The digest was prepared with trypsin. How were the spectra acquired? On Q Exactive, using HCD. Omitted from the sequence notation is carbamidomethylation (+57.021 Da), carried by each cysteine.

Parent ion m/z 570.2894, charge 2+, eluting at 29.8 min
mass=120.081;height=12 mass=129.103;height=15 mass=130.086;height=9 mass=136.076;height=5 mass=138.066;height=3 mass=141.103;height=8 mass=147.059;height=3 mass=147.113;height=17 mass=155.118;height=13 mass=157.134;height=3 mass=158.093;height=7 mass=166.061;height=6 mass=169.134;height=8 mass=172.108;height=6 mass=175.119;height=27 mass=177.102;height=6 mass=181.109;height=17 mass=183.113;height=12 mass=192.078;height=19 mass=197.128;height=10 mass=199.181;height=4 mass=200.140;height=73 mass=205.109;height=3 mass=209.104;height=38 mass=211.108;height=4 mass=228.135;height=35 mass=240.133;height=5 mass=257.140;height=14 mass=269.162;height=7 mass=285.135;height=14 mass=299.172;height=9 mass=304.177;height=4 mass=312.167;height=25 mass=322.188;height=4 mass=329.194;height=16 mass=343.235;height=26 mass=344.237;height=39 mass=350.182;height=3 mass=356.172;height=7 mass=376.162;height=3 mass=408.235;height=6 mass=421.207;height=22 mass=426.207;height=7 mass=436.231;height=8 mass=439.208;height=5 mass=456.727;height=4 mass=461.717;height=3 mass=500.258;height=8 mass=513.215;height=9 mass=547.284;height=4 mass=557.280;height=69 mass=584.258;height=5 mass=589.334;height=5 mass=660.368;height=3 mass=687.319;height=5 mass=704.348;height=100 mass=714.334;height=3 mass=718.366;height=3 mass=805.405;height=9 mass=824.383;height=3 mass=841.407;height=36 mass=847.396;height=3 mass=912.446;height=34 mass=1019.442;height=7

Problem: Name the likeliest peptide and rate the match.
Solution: NIAHFGGNPGR (0.99)

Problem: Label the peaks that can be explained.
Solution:
mz,ion
175.119,y1
329.194,y3
500.258,y5
557.280,y6
704.348,y7
841.407,y8
421.207,y8++
912.446,y9
456.727,y9++
228.135,b2
299.172,b3
436.231,b4
158.093,y1-NH3
312.167,y3-NH3
426.207,y4-NH3
687.319,y7-NH3
824.383,y8-NH3
211.108,b2-NH3
200.140,a2
408.235,a4
181.109,internal AH-CO
209.104,internal AH
257.140,internal HF-CO
285.135,internal HF
322.188,internal IAH
356.172,internal AHF
376.162,internal FGGN
120.081,imm(F)

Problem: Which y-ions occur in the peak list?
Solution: y1, y3, y5, y6, y7, y8 and y9.